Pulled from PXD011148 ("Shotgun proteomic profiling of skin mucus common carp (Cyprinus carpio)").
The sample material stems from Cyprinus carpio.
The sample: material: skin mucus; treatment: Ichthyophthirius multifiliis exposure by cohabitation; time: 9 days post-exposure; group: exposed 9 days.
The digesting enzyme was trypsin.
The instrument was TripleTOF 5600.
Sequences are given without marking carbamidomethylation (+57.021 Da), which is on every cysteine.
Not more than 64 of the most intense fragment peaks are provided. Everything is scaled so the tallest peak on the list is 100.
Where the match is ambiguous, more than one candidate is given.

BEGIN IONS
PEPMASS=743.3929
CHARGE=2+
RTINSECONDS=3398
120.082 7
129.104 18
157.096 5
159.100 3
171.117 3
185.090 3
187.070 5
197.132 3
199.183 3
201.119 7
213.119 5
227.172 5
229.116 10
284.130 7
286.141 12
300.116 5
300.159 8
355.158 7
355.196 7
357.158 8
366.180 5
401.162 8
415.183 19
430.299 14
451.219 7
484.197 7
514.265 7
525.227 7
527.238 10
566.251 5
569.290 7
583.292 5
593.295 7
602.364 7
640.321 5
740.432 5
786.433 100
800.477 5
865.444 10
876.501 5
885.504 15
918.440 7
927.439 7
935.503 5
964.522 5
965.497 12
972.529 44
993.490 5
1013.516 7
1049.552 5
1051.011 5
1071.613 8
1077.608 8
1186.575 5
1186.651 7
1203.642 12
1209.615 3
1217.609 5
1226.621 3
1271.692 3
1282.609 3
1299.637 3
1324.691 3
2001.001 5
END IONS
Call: GEIDVSVPSGDIGIK (0.99)
Mods: none; Chemical formula: C64H108N16O24; Calculated mass: 1484.7722 Da; Bonds covered: 7 of 14; Protein: LOW QUALITY PROTEIN: neuroblast differentiation-associated protein AHNAK-like (LOC109077176, A0A9R0ADB4); Order not shown by the fragments: G1-E2, P8-D11, I12-K15
Assigned peaks: 129.10 -> y1-H2O; 187.07 -> b2; 286.14 -> int(GDI); 300.16 -> b3; 415.18 -> b4; 430.30 -> y4; 786.43 -> y8; 885.50 -> y9; 972.53 -> y10; 1071.61 -> y11; 1186.65 -> y12